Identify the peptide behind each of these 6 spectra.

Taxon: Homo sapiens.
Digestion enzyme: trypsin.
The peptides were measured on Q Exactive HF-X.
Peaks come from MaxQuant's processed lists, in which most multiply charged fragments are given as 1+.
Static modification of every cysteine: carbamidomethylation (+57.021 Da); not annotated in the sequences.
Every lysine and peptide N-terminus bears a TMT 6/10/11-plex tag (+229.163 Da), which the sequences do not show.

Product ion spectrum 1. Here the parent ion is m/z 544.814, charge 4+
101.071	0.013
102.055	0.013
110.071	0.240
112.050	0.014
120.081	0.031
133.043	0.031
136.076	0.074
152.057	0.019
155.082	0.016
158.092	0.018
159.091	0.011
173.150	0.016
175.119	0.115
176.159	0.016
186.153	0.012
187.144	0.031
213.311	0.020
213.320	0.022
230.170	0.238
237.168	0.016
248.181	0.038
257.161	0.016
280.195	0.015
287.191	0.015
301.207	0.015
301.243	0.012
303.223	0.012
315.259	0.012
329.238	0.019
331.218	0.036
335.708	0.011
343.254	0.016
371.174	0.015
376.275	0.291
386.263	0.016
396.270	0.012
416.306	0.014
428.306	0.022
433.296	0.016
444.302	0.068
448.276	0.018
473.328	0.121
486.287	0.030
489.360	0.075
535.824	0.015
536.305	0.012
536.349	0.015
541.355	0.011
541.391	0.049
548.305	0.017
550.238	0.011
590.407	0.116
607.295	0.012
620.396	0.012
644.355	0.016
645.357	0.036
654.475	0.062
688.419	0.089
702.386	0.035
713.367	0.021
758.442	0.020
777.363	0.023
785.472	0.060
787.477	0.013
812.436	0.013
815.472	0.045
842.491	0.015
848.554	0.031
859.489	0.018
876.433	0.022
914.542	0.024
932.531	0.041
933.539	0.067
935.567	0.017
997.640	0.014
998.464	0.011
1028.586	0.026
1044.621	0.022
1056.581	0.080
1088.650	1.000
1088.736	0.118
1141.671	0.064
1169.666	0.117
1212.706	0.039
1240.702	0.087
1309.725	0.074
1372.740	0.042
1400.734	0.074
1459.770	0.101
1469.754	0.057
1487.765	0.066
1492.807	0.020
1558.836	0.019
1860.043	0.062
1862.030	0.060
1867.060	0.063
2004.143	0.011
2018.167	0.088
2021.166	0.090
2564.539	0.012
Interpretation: ACGVSRPVIACSVTIK
Confidence in the match: 99%
Protein: NHP2-like protein 1 (SNU13, P55769)
Residues whose order the peaks leave open: C2-V8
Fragment annotation:
| m/z | ion |
|---|---|
| 133.043 | imm(C(cam)) |
| 230.170 | whole tag |
| 287.191 | y3-NH3 2+ |
| 301.207 | b1 |
| 376.275 | y1 |
| 489.360 | y2 |
| 590.407 | y3 |
| 1028.586 | a8 |
| 1056.581 | b8 |
| 1141.671 | a9 |
| 1169.666 | b9 |
| 1212.706 | a10 |
| 1240.702 | b10 |
| 1372.740 | a11 |
| 1400.734 | b11 |
| 1459.770 | a12 |
| 1469.754 | b12-H2O |
| 1487.765 | b12 |

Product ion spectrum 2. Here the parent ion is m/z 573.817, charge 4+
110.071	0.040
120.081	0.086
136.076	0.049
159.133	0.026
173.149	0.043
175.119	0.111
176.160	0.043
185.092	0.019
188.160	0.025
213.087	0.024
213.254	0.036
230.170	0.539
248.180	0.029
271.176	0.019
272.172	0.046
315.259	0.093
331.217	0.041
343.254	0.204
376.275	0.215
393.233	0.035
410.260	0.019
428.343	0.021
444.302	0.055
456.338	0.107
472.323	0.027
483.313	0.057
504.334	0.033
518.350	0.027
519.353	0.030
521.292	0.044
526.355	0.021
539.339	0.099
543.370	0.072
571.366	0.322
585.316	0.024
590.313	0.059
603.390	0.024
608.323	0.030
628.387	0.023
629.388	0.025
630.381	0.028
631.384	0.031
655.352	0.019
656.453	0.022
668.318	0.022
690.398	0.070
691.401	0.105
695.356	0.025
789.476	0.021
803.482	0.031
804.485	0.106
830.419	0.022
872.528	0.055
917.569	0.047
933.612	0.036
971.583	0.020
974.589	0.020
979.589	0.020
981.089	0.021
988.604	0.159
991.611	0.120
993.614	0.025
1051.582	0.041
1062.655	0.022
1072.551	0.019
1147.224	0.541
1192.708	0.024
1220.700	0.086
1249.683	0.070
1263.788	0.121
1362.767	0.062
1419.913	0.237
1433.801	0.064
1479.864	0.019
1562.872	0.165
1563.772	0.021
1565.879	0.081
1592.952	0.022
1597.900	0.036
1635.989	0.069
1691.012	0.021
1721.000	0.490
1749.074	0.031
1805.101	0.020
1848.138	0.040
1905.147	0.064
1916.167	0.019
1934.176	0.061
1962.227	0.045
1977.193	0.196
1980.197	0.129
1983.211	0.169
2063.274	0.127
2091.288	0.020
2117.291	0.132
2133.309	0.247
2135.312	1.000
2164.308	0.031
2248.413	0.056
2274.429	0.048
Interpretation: YQSSPAKPDSSFYK
Confidence in the match: 90%
Protein: Band 3 anion transport protein (SLC4A1, P02730)
Residues whose order the peaks leave open: P5-K7, P8-F12
Fragment annotation:
| m/z | ion |
|---|---|
| 120.081 | imm(F) |
| 136.076 | imm(Y) |
| 230.170 | whole tag |
| 376.275 | y1 |
| 393.233 | b1 |
| 521.292 | b2 |
| 539.339 | y2 |
| 590.313 | b3-H2O |
| 608.323 | b3 |
| 695.356 | b4 |
| 1072.551 | y7 |
| 1192.708 | a7 |
| 1220.700 | b7 |
| 1597.900 | y10 |

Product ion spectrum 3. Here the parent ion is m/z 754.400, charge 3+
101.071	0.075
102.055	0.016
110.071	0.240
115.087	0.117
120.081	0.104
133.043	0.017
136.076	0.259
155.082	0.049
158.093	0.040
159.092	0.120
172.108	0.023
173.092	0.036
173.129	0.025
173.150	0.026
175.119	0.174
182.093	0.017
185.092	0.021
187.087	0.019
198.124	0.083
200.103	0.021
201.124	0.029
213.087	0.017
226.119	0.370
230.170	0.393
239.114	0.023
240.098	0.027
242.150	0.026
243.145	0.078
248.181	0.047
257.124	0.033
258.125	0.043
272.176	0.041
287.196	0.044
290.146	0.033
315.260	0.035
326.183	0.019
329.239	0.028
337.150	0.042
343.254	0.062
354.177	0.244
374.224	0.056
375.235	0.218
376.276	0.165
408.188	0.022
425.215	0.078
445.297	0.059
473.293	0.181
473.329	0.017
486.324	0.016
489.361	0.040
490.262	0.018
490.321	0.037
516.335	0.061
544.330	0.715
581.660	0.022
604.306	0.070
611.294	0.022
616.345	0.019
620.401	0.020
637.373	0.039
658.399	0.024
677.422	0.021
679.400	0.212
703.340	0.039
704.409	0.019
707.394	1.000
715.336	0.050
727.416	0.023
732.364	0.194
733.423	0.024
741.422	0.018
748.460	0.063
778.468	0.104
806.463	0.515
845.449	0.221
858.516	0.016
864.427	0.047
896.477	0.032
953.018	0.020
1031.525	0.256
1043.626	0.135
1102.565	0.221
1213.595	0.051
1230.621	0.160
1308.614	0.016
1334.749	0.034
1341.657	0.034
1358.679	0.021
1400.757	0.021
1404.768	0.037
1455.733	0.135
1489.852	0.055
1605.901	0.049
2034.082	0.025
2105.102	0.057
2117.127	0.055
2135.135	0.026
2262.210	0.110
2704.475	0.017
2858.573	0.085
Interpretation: GSVAYVPQQAWIQNDSLR
Confidence in the match: 99%
Protein: Multidrug resistance-associated protein 1 (ABCC1, P33527)
Residues whose order the peaks leave open: G1-S2, S16-L17
Fragment annotation:
| m/z | ion |
|---|---|
| 101.071 | imm(Q) |
| 136.076 | imm(Y) |
| 158.093 | y1-NH3 |
| 159.092 | imm(W) |
| 172.108 | int. QA-CO |
| 173.129 | int. SL-CO |
| 175.119 | y1 |
| 198.124 | int. PQ-CO |
| 200.103 | int. QA |
| 201.124 | int. SL |
| 226.119 | int. PQ |
| 230.170 | whole tag |
| 242.150 | int. IQ |
| 257.124 | int. QQ |
| 258.125 | int. AW |
| 354.177 | int. PQQ |
| 374.224 | b2 |
| 375.235 | y3 |
| 425.215 | int. PQQA |
| 445.297 | a3 |
| 473.293 | b3 |
| 490.262 | y4 |
| 516.335 | a4 |
| 544.330 | b4 |
| 604.306 | y5 |
| 611.294 | int. PQQAW |
| 679.400 | a5 |
| 707.394 | b5 |
| 715.336 | y6-NH3 |
| 732.364 | y6 |
| 778.468 | a6 |
| 806.463 | b6 |
| 845.449 | y7 |
| 1031.525 | y8 |
| 1102.565 | y9 |
| 1213.595 | y10-NH3 |
| 1230.621 | y10 |
| 1341.657 | y11-NH3 |
| 1358.679 | y11 |
| 1455.733 | y12 |

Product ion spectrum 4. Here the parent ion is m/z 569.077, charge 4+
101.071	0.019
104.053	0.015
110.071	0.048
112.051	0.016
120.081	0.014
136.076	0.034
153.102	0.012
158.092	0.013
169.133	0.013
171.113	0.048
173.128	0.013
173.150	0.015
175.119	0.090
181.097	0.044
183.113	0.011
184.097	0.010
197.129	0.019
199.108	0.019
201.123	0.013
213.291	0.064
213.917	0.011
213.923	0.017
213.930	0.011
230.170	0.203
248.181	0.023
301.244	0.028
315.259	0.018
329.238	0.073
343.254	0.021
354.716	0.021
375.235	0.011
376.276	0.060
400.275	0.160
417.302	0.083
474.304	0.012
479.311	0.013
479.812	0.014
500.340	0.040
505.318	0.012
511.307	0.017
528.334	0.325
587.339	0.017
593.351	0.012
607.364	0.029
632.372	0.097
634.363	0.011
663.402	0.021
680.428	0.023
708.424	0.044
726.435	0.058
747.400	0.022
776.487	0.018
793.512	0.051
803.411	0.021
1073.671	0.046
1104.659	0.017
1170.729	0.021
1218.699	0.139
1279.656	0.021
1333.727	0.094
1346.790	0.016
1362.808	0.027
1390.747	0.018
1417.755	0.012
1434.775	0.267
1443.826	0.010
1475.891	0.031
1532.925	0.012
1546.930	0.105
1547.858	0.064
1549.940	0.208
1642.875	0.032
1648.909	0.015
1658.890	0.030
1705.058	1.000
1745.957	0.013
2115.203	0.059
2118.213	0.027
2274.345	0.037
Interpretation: VAQPTITDNKDGTVTVR
Confidence in the match: 99%
Protein: Filamin-A (FLNA, P21333)
Residues whose order the peaks leave open: G12-T13, T15-V16
Fragment annotation:
| m/z | ion |
|---|---|
| 101.071 | imm(Q) |
| 158.092 | y1-NH3 |
| 175.119 | y1 |
| 230.170 | whole tag |
| 301.244 | a1 |
| 329.238 | b1 |
| 375.235 | y3 |
| 400.275 | b2 |
| 474.304 | y4 |
| 500.340 | a3 |
| 511.307 | b3-NH3 |
| 528.334 | b3 |
| 587.339 | int. DNK |
| 632.372 | y6 |
| 708.424 | b5-H2O |
| 726.435 | b5 |
| 747.400 | y7 |
| 1104.659 | y8 |
| 1218.699 | y9 |
| 1333.727 | y10 |
| 1417.755 | y11-NH3 |
| 1434.775 | y11 |
| 1547.858 | y12 |
| 1648.909 | y13 |
| 1745.957 | y14 |

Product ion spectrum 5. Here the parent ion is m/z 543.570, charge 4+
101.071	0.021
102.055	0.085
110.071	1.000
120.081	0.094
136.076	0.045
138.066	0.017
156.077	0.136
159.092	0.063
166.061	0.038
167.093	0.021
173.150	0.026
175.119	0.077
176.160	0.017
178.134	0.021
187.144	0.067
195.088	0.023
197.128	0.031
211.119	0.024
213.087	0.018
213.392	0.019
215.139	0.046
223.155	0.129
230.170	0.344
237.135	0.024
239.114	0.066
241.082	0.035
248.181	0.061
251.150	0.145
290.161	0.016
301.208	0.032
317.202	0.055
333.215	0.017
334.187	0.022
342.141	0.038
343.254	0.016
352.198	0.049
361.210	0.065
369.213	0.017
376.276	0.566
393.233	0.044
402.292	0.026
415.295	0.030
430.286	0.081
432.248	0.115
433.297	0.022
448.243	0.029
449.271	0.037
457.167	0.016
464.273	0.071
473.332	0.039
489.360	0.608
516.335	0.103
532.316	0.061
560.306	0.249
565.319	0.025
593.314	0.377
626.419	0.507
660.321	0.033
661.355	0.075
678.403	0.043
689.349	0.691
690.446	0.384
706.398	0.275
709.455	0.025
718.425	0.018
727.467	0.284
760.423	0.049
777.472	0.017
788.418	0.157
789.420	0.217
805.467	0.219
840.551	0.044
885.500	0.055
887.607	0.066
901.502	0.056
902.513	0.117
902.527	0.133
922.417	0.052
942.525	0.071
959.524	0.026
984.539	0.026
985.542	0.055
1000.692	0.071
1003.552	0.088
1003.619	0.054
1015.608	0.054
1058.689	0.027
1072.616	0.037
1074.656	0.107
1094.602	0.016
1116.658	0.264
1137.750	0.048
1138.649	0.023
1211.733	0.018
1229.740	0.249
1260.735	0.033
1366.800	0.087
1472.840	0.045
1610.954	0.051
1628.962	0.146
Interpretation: YAEIVHLTLPDGTKR
Confidence in the match: 99%
Protein: V-type proton ATPase subunit B, brain isoform (ATP6V1B2, P21281)
Residues whose order the peaks leave open: G12-K14
Fragment annotation:
| m/z | ion |
|---|---|
| 102.055 | imm(E) |
| 110.071 | imm(H) |
| 136.076 | imm(Y) |
| 175.119 | y1 |
| 230.170 | whole tag |
| 334.187 | int. HLT-H2O |
| 352.198 | int. HLT |
| 393.233 | b1 |
| 464.273 | b2 |
| 516.335 | int. GTK |
| 565.319 | a3 |
| 593.314 | b3 |
| 678.403 | a4 |
| 690.446 | y4 |
| 706.398 | b4 |
| 777.472 | a5 |
| 805.467 | b5 |
| 885.500 | y6-NH3 |
| 902.527 | y6 |
| 942.525 | b6 |
| 1015.608 | y7 |
| 1116.658 | y8 |
| 1138.649 | b8-H2O |
| 1211.733 | y9-H2O |
| 1229.740 | y9 |
| 1366.800 | b10 |

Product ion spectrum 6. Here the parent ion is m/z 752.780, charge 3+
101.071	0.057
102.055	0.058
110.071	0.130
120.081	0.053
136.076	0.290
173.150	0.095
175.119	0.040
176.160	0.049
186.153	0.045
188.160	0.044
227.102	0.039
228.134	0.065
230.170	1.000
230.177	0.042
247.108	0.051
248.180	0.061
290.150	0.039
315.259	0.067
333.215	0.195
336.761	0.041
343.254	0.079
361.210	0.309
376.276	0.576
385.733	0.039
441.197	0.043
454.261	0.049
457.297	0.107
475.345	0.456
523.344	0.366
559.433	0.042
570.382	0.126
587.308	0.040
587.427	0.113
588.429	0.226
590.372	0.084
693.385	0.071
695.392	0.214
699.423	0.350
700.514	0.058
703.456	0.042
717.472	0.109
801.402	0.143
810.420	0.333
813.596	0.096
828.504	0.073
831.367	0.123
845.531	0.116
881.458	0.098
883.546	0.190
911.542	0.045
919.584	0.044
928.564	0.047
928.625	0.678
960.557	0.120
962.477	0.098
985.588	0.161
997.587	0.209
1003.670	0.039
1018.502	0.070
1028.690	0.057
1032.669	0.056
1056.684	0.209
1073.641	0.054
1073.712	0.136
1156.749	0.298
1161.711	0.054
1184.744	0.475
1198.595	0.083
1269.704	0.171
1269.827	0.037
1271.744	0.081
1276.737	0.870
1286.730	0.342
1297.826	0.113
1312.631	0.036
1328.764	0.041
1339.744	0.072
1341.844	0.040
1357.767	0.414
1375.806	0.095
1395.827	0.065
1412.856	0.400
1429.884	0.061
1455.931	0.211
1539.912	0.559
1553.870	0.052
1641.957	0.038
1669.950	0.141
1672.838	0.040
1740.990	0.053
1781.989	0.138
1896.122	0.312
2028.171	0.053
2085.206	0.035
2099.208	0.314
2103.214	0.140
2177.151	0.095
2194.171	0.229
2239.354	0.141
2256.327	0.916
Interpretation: MPEVDLKGPQIDVK
Confidence in the match: 99%
Protein: Protein AHNAK2 (AHNAK2, Q8IVF2)
Residues whose order the peaks leave open: P2-E3, V4-D5, L6-K7, P9-Q10
Fragment annotation:
| m/z | ion |
|---|---|
| 101.071 | imm(Q) |
| 102.055 | imm(E) |
| 230.170 | whole tag |
| 333.215 | a1 |
| 361.210 | b1 |
| 376.276 | y1 |
| 475.345 | y2 |
| 587.308 | b3 |
| 590.372 | y3 |
| 703.456 | y4 |
| 801.402 | b5 |
| 911.542 | y6-NH3 |
| 928.564 | y6 |
| 985.588 | y7 |
| 1271.744 | b7 |
| 1328.764 | b8 |
| 1455.931 | y9 |
| 1553.870 | b10 |
| 1781.989 | b12 |
| 1896.122 | y13 |
| 2256.327 | prec |